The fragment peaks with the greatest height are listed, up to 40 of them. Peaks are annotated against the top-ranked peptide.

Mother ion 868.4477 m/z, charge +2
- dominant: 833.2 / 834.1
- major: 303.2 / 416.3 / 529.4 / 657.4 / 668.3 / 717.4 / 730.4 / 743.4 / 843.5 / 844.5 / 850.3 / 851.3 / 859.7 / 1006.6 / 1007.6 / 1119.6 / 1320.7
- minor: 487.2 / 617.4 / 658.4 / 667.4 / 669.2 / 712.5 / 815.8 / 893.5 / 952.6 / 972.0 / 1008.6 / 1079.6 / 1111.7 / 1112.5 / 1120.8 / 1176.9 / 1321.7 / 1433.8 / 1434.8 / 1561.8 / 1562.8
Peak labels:
y2 303.2
y3 416.3
b5-NH3 487.2
y4 529.4
b6 617.4
y5 657.4
y5+i 658.4
y10^2 667.4
b7-H2O 712.5
b7 730.4
y13^2 833.2
y6 843.5
y6+i 844.5
precursor-H2O^2 859.7
b8 893.5
y7 1006.6
b9 1079.6
y8 1119.6
y8+i 1120.8
b11 1320.7
b11+i 1321.7
b12 1433.8
b12+i 1434.8
b13 1561.8
b13+i 1562.8
Proposed peptides:
1. ADTDTLLYE[Carbamidomethyl]QIIQR, 0.90
Modifications: carbamidomethylation on E9 | Monoisotopic mass: 1734.8788 Da | Precursor mass error: +1.2 ppm | Bonds covered: 10 of 13 | Protein: SWI/SNF chromatin-remodeling complex subunit SNF5 (SNF5, P18480) | Protein's organism: Saccharomyces cerevisiae

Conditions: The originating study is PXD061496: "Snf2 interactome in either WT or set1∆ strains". The sample originates from Saccharomyces cerevisiae. The sample: material: Snf2-GFP affinity purification; extract: GFP nanobody pull-down, in-gel trypsin digest. Proteins were cut into peptides with trypsin. The data come from Orbitrap Fusion. Fragments were measured at unit resolution, so match them within 0.5 m/z.